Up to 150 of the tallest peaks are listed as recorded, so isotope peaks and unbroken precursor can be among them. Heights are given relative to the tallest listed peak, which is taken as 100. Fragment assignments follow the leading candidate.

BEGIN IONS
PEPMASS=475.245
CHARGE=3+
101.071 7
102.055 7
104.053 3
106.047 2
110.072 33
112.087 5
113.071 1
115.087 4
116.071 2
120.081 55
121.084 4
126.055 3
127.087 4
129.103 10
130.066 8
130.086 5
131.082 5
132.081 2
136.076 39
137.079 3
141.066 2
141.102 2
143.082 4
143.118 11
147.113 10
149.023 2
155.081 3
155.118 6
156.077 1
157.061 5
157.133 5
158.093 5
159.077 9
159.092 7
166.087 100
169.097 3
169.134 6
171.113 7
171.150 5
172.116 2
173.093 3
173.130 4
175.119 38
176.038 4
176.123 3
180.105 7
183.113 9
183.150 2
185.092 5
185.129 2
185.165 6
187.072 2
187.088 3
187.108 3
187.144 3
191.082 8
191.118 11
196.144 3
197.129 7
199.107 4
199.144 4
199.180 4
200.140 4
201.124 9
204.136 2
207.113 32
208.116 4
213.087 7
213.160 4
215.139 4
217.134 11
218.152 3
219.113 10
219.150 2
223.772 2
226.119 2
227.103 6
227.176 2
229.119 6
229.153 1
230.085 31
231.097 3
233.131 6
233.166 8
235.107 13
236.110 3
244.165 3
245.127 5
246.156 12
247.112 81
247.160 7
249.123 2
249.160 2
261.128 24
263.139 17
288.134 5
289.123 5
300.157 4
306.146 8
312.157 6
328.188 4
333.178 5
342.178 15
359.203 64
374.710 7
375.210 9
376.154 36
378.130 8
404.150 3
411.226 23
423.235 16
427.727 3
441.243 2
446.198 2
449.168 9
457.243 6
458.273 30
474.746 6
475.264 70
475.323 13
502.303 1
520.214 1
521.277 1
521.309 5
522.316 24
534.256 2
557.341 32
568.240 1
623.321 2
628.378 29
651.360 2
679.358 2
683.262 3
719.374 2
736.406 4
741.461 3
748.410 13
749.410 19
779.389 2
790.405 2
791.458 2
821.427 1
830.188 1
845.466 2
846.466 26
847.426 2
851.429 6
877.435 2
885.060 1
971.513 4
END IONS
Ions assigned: imm(R-NH3) = 112.09 | imm(F) = 120.08 | imm(F) M+1 = 121.08 | imm(Y) = 136.08 | imm(Y) M+1 = 137.08 | y1-NH3+ = 158.09 | y1+ = 175.12 | y1+ M+1 = 176.12 | y3++ = 180.11 | a2+ = 207.11 | a2+ M+1 = 208.12 | b2+ = 235.11 | b2+ M+1 = 236.11 | y2-NH3+ = 245.13 | b3-H2O+ = 288.13 | int(DIA) = 300.16 | b3+ = 306.15 | y3-NH3+ = 342.18 | y3+ = 359.20 | int(FDD) = 378.13 | y4-NH3+ = 441.24 | int(AFDD) = 449.17 | y4+ = 458.27 | y5+ = 557.34 | b5+ = 568.24 | y6+ = 628.38 | b6+ = 683.26 | y7+ = 741.46 | y9+ = 971.51
Best candidate: AYAFDDIAVVPSR [99%]
Formula: C65H98N16O20 | Calculated mass: 1422.7143 Da | Protein: Oxidoreductase (SRIMR7_22680, A0ABY3Z624) | Protein's organism: Streptomyces rimosus | Measured neutral mass: 1422.713 Da | Residues the ladder does not order: A1-Y2, P11-S12

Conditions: Sample species: Streptomyces rimosus subsp. rimosus. Sample conditions: material: cells. The enzyme used for digestion was trypsin. Run on Q Exactive HF. The peak lists were processed by MaxQuant, which moves fragments of known charge to their 1+ m/z.